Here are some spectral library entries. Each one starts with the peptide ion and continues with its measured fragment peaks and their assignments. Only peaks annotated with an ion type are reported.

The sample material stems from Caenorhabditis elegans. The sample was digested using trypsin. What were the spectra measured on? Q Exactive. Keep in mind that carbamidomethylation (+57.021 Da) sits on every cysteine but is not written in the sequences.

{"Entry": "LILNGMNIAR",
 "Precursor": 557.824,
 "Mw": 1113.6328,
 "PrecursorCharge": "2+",
 "msms": {"86.097": [1.00, "imm(L/I)"],"175.119": [0.09, "y1"],"199.180": [0.84, "a2"],"227.175": [0.48, "b2"],"246.157": [0.04, "y2"],"340.259": [0.03, "b3"],"436.231": [0.02, "y8-NH3++"],"473.283": [0.09, "y4"],"604.318": [0.05, "y5"],"661.345": [0.19, "y6"],"758.356": [0.03, "y7-NH3"],"775.386": [0.29, "y7"],"871.449": [0.06, "y8-NH3"],"888.470": [0.41, "y8"]}}
Match probability: 99%